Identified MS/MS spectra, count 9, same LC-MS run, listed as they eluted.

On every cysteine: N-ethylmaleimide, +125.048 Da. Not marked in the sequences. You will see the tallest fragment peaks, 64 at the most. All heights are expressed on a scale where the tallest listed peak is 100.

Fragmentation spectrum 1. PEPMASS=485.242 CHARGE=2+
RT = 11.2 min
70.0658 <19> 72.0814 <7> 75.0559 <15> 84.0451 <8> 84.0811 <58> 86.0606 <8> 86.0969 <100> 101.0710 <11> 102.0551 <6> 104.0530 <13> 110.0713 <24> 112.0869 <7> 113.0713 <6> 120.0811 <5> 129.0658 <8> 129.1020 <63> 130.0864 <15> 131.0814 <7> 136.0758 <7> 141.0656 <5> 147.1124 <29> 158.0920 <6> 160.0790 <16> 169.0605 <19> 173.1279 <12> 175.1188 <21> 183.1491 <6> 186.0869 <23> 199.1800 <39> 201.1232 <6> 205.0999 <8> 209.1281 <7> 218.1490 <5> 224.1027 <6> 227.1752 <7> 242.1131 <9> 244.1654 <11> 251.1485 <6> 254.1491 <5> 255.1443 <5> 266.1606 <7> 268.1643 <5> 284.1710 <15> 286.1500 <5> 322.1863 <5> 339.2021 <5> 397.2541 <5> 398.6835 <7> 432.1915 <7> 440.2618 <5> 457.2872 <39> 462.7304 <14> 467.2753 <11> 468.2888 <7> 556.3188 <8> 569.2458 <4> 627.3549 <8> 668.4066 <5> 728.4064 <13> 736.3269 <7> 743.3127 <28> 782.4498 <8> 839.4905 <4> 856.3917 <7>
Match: IISSHGCK
Probability: 0.90
Fragment matches: 84.08 imm. K-NH3, 86.10 imm. L/I, 110.07 imm. H, 129.10 y1-H2O, 130.09 y1-NH3, 147.11 y1, 199.18 a2, 227.18 b2, 432.19 y3, 569.25 y4, 743.31 y6, 856.39 y7
Likely co-fragmented peptide: GQNSLALHK (2+, m/z 484.27): 186.09 b2, 284.17 y2, 397.25 y3, 468.29 y4, 668.41 y6, 782.45 y7

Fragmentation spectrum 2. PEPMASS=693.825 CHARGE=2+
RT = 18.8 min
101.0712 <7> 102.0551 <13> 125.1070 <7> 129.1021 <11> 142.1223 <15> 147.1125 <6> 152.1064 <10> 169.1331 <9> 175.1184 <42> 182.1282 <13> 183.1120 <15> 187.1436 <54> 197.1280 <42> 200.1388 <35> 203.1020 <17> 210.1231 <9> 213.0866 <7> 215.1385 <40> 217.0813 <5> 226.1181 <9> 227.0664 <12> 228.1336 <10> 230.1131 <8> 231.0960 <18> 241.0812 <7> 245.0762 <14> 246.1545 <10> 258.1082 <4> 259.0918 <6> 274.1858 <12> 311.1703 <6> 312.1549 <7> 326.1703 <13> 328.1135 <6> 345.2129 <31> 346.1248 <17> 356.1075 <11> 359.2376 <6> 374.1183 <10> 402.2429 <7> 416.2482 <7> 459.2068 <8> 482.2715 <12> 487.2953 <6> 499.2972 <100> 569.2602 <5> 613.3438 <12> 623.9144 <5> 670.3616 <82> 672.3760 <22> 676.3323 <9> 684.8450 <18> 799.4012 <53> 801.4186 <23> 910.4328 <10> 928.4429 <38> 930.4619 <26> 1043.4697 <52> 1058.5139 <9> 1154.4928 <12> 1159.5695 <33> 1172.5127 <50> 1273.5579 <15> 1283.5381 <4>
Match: LTEDEEGNPQVR
Probability: 0.90
Fragment matches: 101.07 imm. Q, 102.06 imm. E, 175.12 y1, 187.14 a2, 197.13 b2-H2O, 203.10 int(TE-CO), 213.09 int(TE-H2O), 215.14 b2, 217.08 int(ED-CO), 226.12 int(PQ), 227.07 int(ED-H2O), 231.10 int(TE), 241.08 int(EE-H2O), 245.08 int(ED), 259.09 int(EE), 274.19 y2, 326.17 b3-H2O, 328.11 int(TED-H2O), 346.12 int(TED), 356.11 int(EDE-H2O), 374.12 int(EDE), 402.24 y3, 459.21 b4, 482.27 y4-NH3, 499.30 y4, 613.34 y5, 670.36 y6, 799.40 y7, 910.43 y8-H2O, 928.44 y8, 1043.47 y9, 1154.49 y10-H2O, 1172.51 y10, 1273.56 y11
Likely co-fragmented peptide: QVTQEEGQQLAR (2+, m/z 693.85): 228.13 b2, 246.15 y2, 359.24 y3, 487.30 y4, 672.38 y6, 801.42 y7, 930.46 y8, 1058.51 y9, 1159.57 y10

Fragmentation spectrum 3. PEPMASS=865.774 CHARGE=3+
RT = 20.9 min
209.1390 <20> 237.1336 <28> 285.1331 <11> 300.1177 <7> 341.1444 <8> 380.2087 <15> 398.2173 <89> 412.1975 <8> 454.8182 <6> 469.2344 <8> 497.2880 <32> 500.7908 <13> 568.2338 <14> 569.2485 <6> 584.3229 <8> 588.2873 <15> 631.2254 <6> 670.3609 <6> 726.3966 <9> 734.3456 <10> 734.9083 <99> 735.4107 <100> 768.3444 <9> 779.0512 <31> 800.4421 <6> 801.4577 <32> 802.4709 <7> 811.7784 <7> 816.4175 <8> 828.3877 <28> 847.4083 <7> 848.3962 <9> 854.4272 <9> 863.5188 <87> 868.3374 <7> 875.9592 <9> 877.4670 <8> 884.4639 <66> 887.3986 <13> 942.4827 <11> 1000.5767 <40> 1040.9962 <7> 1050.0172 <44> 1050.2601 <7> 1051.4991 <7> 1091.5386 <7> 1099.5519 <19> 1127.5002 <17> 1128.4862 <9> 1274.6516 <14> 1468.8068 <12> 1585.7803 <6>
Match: LFHVSEDPSDPNEKHPNLVHKR
Probability: 0.90
Fragment matches: 209.14 int(HV-CO), 237.13 int(HV), 285.13 int(FH), 300.12 int(DPS), 341.14 int(PNE), 380.21 b3-H2O, 398.22 b3, 497.29 b4, 500.79 y8²⁺, 584.32 b5, 726.40 y12-NH3²⁺, 734.91 y12²⁺, 735.41 y12²⁺ 13C, 779.05 y20³⁺, 828.39 b7, 863.52 y7, 875.96 y15-NH3²⁺, 884.46 y15²⁺, 1000.58 y8, 1041.00 y18-H2O²⁺, 1050.02 y18²⁺, 1099.55 y19²⁺, 1127.50 b10, 1468.81 y12

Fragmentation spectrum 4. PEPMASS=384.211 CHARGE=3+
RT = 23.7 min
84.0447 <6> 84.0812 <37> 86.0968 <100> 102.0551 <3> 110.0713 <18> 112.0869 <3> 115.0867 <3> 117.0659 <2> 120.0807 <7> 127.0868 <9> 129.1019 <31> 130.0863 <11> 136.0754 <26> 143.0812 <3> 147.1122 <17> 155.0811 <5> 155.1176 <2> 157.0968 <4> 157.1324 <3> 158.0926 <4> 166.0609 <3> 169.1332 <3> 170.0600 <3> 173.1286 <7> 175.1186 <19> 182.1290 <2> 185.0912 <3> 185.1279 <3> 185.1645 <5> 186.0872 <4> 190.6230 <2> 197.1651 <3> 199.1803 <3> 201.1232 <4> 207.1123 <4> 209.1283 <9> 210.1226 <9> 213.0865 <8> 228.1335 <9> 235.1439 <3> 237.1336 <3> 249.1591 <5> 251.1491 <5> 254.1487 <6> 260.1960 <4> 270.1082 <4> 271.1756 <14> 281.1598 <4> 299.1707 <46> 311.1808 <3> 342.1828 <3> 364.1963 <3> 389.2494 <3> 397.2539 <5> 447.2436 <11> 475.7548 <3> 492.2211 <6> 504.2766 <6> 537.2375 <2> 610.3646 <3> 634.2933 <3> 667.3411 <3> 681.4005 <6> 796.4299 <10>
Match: ISGPDANVHLK
Probability: 0.99
Fragment matches: 84.08 imm. K-NH3, 86.10 imm. L/I, 110.07 imm. H, 129.10 y1-H2O, 130.09 y1-NH3, 147.11 y1, 173.13 a2, 201.12 b2, 260.20 y2, 270.11 int(GPD), 397.25 y3, 447.24 y8²⁺, 475.75 y9²⁺, 610.36 y5, 634.29 int(PDANVH), 681.40 y6, 796.43 y7

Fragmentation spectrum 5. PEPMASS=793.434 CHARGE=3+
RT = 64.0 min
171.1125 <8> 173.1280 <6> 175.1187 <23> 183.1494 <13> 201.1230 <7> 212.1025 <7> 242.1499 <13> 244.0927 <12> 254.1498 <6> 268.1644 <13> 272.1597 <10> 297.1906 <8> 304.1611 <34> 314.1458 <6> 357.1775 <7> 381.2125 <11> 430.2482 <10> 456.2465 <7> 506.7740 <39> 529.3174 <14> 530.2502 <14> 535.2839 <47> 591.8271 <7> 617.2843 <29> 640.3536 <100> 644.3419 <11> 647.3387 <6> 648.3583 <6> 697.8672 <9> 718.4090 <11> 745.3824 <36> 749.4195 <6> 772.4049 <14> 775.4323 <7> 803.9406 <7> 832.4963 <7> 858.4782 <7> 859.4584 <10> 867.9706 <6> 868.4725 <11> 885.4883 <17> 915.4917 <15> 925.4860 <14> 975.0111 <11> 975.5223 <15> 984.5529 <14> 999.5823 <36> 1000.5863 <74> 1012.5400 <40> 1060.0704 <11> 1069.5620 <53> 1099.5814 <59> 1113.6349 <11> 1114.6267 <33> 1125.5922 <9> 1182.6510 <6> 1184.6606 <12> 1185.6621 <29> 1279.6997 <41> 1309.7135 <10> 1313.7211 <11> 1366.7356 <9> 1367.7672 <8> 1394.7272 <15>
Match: KMGLVDQLVDPLGPGIKSPEER
Probability: 0.99
Fragment matches: 171.11 int(GL), 175.12 y1, 212.10 int(GPG), 242.15 int(QL), 244.09 int(DQ), 268.16 int(PLG), 304.16 y2, 357.18 int(DQL), 430.25 b4, 456.25 int(LVDQ), 506.77 y9²⁺, 529.32 b5, 535.28 y10²⁺, 591.83 y11²⁺, 617.28 y5, 640.35 y12²⁺, 644.34 b6, 697.87 y13²⁺, 745.38 y6, 772.40 b7, 803.94 y15²⁺, 859.46 y16-NH3²⁺, 867.97 y16²⁺, 868.47 y16²⁺ 13C, 885.49 b8, 915.49 y8, 925.49 y17²⁺, 975.01 y18²⁺, 984.55 b9, 1012.54 y9, 1060.07 y20²⁺, 1069.56 y10, 1099.58 b10, 1125.59 y21²⁺, 1182.65 y11, 1279.70 y12, 1309.71 b12, 1366.74 b13, 1394.73 y13

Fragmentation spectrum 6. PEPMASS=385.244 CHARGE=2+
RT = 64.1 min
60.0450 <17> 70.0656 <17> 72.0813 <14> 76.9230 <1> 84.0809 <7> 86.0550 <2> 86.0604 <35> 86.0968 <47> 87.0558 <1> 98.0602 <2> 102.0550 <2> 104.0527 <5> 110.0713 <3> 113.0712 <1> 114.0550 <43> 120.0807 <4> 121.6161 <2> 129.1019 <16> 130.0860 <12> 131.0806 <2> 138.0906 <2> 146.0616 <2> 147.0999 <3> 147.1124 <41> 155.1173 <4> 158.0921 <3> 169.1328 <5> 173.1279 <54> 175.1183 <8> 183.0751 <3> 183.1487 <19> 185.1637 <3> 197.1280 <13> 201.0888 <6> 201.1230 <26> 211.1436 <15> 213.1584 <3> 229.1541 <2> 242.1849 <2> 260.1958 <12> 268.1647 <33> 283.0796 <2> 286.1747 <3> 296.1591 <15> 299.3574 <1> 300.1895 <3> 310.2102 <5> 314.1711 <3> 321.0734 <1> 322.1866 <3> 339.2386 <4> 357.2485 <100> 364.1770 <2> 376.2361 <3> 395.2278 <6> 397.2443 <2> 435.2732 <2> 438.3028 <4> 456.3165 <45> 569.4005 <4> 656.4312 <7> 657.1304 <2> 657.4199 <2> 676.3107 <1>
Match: [+42.0106]-ASIVPLK
Probability: 0.99
Fragment matches: 60.05 imm. S, 70.07 imm. P, 72.08 imm. V, 84.08 imm. K-NH3, 86.06 a1, 86.10 imm. L/I, 114.06 b1, 129.10 y1-H2O, 130.09 y1-NH3, 147.11 y1, 169.13 int(VP-CO), 173.13 int(SI-CO), 183.08 b2-H2O, 183.15 int(PL-CO), 185.16 int(IV-CO), 197.13 int(VP), 201.09 b2, 201.12 int(SI), 211.14 int(PL), 213.16 int(IV), 242.18 y2-H2O, 260.20 y2, 286.17 a3, 296.16 b3-H2O, 300.19 int(SIV), 310.21 int(IVP), 314.17 b3, 339.24 y3-H2O, 357.25 y3, 376.24 precursor-H2O²⁺, 395.23 b4-H2O, 397.24 int(SIVP), 438.30 y4-H2O, 456.32 y4, 569.40 y5, 656.43 y6

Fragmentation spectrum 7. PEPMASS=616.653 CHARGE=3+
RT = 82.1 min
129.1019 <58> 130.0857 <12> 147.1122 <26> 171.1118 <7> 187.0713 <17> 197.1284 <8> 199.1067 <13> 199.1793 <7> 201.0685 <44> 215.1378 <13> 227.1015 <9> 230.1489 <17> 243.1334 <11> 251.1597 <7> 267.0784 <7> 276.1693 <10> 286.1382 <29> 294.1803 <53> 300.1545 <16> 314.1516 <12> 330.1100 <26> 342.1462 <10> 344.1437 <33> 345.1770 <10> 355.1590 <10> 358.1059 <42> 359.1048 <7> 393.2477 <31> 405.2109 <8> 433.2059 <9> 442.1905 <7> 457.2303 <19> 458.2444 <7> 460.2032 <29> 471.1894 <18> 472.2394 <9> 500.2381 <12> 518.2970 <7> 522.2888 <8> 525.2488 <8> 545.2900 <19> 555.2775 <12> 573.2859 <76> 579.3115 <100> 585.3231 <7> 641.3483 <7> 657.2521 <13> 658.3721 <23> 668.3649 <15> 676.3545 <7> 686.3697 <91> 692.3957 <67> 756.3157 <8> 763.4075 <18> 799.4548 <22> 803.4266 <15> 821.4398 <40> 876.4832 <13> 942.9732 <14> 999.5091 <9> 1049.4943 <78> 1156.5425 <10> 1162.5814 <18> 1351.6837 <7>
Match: TKDDIIICEIGEVFK
Probability: 0.99
Fragment matches: 129.10 y1-H2O, 130.09 y1-NH3, 147.11 y1, 171.11 int(IG), 187.07 int(GE), 197.13 y3²⁺, 215.14 int(EI-CO), 230.15 b2, 243.13 int(EI), 276.17 y2-H2O, 286.14 int(GEV), 294.18 y2, 300.15 int(EIG), 314.15 int(IC-CO), 330.11 int(CE-CO), 342.15 int(IC), 344.14 int(DDI), 345.18 b3, 358.11 int(CE), 393.25 y3, 433.21 int(GEVF), 442.19 b4-H2O, 457.23 int(DDII), 460.20 b4, 471.19 int(ICE), 472.24 int(KDDI), 522.29 y4, 525.25 y8²⁺, 545.29 a5, 555.28 b5-H2O, 573.29 b5, 579.31 y5, 658.37 a6, 668.36 b6-H2O, 686.37 b6, 692.40 y6, 799.45 b7, 803.43 y7-H2O, 821.44 y7, 1049.49 y8, 1156.54 b9, 1162.58 y9

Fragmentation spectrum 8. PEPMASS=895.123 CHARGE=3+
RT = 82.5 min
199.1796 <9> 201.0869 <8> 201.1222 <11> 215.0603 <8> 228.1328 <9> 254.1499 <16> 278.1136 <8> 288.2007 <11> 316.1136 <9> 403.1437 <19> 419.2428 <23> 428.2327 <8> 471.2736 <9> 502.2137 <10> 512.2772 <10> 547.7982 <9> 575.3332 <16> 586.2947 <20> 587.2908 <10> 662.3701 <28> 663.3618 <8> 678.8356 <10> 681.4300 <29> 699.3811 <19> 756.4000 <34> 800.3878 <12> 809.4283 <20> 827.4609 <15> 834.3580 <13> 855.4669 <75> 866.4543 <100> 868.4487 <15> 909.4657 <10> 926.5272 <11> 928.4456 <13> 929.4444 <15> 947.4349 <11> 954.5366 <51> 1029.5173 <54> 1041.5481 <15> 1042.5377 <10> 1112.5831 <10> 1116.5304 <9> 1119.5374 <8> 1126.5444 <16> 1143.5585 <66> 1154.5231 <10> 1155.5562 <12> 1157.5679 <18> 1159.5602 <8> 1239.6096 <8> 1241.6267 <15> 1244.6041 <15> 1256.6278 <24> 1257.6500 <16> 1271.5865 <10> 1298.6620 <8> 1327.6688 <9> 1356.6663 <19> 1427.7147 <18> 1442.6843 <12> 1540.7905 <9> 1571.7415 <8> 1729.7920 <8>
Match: NRTVDIGVVSAEDALNYGFSGVMLR
Probability: 0.99
Fragment matches: 201.09 int(AE), 201.12 int(TV), 228.13 int(LN), 278.11 int(NY), 288.20 y2, 316.11 int(AED), 403.14 int(SAED), 419.24 y3, 428.23 b8²⁺, 471.27 b4, 512.28 b10-H2O²⁺, 547.80 b11-H2O²⁺, 575.33 y5, 586.29 b5, 662.37 y6, 678.84 b13²⁺, 699.38 b6, 756.40 b7, 809.43 y7, 855.47 b8, 866.45 y8, 909.47 b17²⁺, 929.44 b18-NH3²⁺, 954.54 b9, 1029.52 y9, 1041.55 b10, 1126.54 y10-NH3, 1143.56 y10, 1239.61 y11-NH3, 1241.63 b12, 1256.63 y11, 1327.67 y12, 1356.67 b13, 1427.71 b14, 1442.68 y13, 1540.79 b15, 1571.74 y14, 1729.79 y16

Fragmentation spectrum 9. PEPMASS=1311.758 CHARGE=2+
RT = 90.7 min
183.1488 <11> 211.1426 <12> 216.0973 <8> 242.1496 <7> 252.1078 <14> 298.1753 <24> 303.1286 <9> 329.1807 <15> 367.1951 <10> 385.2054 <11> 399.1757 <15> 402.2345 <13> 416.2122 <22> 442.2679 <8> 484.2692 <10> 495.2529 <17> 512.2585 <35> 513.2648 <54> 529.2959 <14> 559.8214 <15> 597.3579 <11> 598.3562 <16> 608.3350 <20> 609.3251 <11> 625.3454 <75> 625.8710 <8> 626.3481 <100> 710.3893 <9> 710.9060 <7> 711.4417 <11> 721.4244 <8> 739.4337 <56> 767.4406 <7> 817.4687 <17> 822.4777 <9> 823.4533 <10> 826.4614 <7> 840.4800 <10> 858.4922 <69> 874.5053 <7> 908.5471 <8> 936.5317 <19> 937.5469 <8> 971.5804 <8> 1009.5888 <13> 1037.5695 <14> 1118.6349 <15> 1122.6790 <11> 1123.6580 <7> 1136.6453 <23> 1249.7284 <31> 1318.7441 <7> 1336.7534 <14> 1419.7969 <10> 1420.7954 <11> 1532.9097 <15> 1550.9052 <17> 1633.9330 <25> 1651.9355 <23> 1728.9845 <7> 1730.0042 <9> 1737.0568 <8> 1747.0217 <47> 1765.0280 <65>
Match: HNFILPTLTVLSTLTLPLSSQLIT
Probability: 0.99
Fragment matches: 183.15 int(LP-CO), 211.14 int(LP), 216.10 int(SQ), 242.15 int(QL), 252.11 b2, 298.18 int(PLS), 303.13 int(SSQ), 329.18 int(SQL), 385.21 int(PLSS), 399.18 b3, 416.21 int(LSSQ), 442.27 int(SQLI), 484.27 a4, 512.26 b4, 513.26 int(PLSSQ), 625.35 b5, 626.35 int(PLSSQL), 710.39 b13-H2O²⁺, 710.91 b13-NH3²⁺, 767.44 b14-NH3²⁺, 817.47 b15-H2O²⁺, 823.45 b7, 826.46 b15²⁺, 840.48 y8-H2O, 858.49 y8, 874.51 b16-NH3²⁺, 936.53 b8, 971.58 y9, 1037.57 b9, 1118.63 b10-H2O, 1136.65 b10, 1249.73 b11, 1318.74 b12-H2O, 1336.75 b12, 1419.80 b13-H2O, 1420.80 b13-NH3, 1532.91 b14-H2O, 1550.91 b14, 1633.93 b15-H2O, 1651.94 b15, 1747.02 b16-H2O, 1765.03 b16

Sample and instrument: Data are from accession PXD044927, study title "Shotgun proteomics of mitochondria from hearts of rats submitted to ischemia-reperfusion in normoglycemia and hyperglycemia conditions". The origin of the sample is Rattus norvegicus. Study of how hyperglycemia affects heart sensitivity to ischemia-reperfusion. Isolated rat hearts were perfused ex vivo with normoglycemic or hyperglycemic Krebs-Henseleit buffer and submitted to ischemia-reperfusion, and cardiac mitochondria were analysed by label-free shotgun proteomics. The sample: material: cardiac mitochondria; treatment: ex vivo ischemia-reperfusion; medium: hyperglycemic Krebs-Henseleit buffer. Digestion: trypsin. Tandem mass spectra were obtained on Q Exactive HF.